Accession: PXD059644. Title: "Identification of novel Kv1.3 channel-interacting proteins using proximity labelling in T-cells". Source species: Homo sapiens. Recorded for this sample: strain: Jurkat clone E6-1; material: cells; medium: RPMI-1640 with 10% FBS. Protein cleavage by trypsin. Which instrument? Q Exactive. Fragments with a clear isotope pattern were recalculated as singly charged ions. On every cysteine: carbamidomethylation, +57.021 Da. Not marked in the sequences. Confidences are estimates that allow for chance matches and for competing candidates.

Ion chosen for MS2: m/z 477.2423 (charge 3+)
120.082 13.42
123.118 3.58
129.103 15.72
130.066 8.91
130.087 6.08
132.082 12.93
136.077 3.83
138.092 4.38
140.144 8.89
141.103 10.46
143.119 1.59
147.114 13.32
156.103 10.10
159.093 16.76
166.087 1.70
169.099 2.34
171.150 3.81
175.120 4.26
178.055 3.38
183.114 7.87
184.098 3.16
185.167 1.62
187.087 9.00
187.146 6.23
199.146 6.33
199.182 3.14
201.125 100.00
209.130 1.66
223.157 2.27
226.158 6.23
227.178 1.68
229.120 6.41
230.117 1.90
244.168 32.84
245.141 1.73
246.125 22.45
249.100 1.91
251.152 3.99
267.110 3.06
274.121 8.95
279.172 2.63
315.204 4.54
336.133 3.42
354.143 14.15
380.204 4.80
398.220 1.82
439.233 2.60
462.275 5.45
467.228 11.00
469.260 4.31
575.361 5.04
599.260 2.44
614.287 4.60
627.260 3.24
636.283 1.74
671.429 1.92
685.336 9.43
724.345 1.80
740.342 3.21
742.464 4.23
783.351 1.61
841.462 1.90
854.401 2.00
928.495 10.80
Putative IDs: {"DLSWSEHLFAPK": 0.99}
Modifications: none; Molecular formula: C67H96N16O19; Cleavages seen: 8 of 11; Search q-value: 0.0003; Protein match: Centrosome-associated protein 350 (CEP350, Q5VT06); Organism: Homo sapiens; Observed mass: 1428.705 Da; Order taken from the database: D1-L2, S3-W4, E6-H7
Assigned peaks:
147.114	y1 +K
244.168	y2 +P
315.204	y3 +A
462.275	y4 +F
575.361	y5 +L
841.462	y7 +EH
928.495	y8 +S
229.120	b2 +DL
129.103	y1-18
130.087	y1-17
226.158	y2-18
201.125	a2
141.103	internal AP-28
169.099	internal AP
223.157	internal HL-28
246.125	internal SW-28
249.100	internal EH-18
251.152	internal HL
267.110	internal EH
274.121	internal SW
336.133	internal SEH-18
354.143	internal SEH
398.220	internal HLF
467.228	internal SEHL
469.260	internal HLFA
120.082	imm. F
159.093	imm. W